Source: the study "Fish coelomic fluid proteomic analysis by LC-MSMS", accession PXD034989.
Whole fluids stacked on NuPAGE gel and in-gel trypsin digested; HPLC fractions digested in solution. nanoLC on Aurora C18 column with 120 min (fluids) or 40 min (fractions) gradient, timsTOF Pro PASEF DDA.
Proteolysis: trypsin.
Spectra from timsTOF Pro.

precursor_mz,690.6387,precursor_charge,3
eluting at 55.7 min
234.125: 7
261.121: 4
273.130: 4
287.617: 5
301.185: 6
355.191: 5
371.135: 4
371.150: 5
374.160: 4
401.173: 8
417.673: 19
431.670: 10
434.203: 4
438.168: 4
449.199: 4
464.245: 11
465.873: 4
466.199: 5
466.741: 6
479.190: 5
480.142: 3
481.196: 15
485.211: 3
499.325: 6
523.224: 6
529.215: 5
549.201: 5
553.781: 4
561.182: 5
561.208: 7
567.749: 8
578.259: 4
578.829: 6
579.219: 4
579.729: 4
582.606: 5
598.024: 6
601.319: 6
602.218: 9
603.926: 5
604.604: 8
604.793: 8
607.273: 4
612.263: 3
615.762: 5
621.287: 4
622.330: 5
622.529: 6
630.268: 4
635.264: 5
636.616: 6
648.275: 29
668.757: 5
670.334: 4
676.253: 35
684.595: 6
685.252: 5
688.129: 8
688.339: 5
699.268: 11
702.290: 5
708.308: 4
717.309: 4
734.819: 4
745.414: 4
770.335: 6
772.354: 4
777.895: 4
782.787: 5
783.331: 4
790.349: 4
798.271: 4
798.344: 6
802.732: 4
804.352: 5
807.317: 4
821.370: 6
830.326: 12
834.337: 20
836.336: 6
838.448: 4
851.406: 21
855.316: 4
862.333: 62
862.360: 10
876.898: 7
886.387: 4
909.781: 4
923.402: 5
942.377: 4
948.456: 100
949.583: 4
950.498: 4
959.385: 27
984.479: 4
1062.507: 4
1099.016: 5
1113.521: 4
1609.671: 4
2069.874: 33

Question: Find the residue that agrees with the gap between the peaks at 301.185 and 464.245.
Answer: The two peaks differ by 163.060; this matches tyrosine (Y), residue mass 163.063.

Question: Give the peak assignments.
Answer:
* 301.185 = y3
* 464.245 = y4
* 601.319 = y5
* 688.339 = y6
* 851.406 = y7
* 948.456 = y8
* 604.793 = y10++
* 261.121 = b2
* 529.215 = b4
* 676.253 = b5
* 862.333 = b6
* 431.670 = b6++
* 959.385 = b7
* 670.334 = y6-H2O
* 834.337 = a6
* 485.211 = internal-PYSH
* 602.218 = internal-HMM[Oxidation]W
* 648.275 = internal-PYSHY
* 699.268 = internal-PHMM[Oxidation]W

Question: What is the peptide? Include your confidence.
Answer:
1. YPHMM[Oxidation]WPYPYSHYPGK (fairly confident, 85%)
2. YPHM[Oxidation]MWPYPYSHYPGK (doubtful, 10%)
The site of the modification is ambiguous.

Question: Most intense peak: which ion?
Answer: The peak at m/z 948.456 is y8: the last 8 residues (PYSHYPGK), charge 1+.

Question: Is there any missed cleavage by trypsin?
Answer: No missed sites.